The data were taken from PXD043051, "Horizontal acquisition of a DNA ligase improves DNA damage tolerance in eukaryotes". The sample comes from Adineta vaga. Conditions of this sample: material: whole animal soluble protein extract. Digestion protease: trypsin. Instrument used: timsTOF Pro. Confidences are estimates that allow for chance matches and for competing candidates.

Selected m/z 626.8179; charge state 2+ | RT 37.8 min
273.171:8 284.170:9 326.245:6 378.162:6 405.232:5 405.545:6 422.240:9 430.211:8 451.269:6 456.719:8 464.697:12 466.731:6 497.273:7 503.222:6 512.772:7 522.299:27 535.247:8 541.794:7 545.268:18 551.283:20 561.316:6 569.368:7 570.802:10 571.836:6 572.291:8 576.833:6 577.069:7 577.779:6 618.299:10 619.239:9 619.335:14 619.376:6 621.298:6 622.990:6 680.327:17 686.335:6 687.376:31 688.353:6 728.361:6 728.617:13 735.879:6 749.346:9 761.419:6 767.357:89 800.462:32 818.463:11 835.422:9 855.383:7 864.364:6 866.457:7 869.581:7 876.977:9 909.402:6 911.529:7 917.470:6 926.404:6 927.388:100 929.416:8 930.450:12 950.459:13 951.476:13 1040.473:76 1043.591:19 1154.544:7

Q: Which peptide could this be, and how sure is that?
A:
- VLIC(cam)SEEQFK	99%

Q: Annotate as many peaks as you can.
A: 326.245 -> b3; 422.240 -> y3; 551.283 -> y4; 618.299 -> precursor-NH3^2; 680.327 -> y5; 749.346 -> y6-H2O; 767.357 -> y6; 927.388 -> y7; 1040.473 -> y8

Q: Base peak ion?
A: For m/z 927.388, the assignment is y7: the last 7 residues (CSEEQFK), charge 1+.